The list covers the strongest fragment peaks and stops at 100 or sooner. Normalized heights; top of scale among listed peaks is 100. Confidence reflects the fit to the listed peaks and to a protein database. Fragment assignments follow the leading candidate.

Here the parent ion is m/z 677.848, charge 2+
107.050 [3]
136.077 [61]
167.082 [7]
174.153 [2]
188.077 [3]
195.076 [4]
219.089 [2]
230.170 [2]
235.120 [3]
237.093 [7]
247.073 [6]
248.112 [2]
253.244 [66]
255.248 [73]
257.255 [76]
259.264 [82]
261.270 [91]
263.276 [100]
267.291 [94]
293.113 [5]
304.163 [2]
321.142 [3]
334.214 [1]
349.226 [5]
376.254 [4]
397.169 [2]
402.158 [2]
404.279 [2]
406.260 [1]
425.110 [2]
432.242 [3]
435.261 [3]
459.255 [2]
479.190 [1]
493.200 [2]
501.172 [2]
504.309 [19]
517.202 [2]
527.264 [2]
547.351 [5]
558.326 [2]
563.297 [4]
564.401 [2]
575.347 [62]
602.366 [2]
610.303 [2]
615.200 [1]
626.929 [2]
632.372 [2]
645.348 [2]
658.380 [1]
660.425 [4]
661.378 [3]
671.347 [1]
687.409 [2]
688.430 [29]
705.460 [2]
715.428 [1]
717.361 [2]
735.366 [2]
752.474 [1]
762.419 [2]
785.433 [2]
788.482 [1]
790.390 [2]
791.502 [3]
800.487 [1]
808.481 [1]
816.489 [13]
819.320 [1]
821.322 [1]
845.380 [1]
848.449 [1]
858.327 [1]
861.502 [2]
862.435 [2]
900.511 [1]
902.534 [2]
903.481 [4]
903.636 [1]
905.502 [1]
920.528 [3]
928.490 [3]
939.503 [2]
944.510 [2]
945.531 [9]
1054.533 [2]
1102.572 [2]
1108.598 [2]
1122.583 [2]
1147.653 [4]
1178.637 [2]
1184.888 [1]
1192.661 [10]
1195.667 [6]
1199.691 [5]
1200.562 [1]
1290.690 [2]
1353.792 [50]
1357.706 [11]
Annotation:
- b1 +(tmtpro)-A, 376.254
- b2 +Q, 504.309
- b3 +A, 575.347
- b4 +L, 688.430
- b5 +Q, 816.489
- b6 +E, 945.531
- b7 +Y, 1108.598
- b3-17, 558.326
- a3, 547.351
- immonium Y, 136.077
Candidate sequences:
* (tmtpro)-AQALQEYNN (confidence 0.95)
Modifications: a TMTpro tag on the N-terminus | Molecular formula: C52[13C]7H92N14[15N]2O20 | Theoretical neutral mass: 1353.6849 Da | Matched intensity: 20% | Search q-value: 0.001 | From protein: Eukaryotic translation initiation factor 3 subunit H (Eif3h, A0A9J7GKU3) | Location: 344-352 | Protein's organism: Cricetulus griseus

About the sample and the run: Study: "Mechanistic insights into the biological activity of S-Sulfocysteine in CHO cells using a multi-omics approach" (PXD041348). The sample under study is from Cricetulus griseus. Sample details: run type: fraction series; strain: CHO-K1 GS; material: cells; extract: tryptic peptides, high pH reversed-phase fraction; fraction: fraction 1. The proteins were cleaved with trypsin. The measurements were made on timsTOF Pro.